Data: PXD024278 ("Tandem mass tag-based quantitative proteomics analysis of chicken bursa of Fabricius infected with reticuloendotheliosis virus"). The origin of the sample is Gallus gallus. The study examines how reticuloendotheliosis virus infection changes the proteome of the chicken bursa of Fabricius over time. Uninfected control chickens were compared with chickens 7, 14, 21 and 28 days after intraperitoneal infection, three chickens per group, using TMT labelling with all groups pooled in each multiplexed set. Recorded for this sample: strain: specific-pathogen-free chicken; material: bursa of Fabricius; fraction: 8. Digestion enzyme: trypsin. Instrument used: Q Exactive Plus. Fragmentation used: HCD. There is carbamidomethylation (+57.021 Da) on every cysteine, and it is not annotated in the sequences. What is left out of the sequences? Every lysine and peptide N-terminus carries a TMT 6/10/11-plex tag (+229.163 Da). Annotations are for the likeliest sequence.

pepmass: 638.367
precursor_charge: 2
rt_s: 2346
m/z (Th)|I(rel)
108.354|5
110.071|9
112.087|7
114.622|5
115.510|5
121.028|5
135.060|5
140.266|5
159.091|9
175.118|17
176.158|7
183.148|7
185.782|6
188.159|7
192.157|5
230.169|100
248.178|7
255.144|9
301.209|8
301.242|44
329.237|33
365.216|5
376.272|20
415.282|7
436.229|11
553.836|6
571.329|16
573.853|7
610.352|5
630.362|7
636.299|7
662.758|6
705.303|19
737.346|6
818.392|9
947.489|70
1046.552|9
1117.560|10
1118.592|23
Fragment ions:
mz,ion
230.17,intact tag
947.49,y8
301.24,a1
329.24,b1
175.12,y1
436.23,y3
112.09,imm R-NH3
636.30,y5
737.35,y6
Leading candidate: VPITAENFR
Conf.: confident
Next best: nothing close
Modified residues: only the fixed ones
Formula: C55[13C]4H95N14[15N]O16
Matched intensity: 54%
Protein: Peptidyl-prolyl cis-trans isomerase (D0EKR3)
Protein positions: 29-37
Organism: Gallus gallus
Precursor neutral mass: 1274.719 Da
Residues whose order the peaks leave open: P2-I3, A5-E6, N7-F8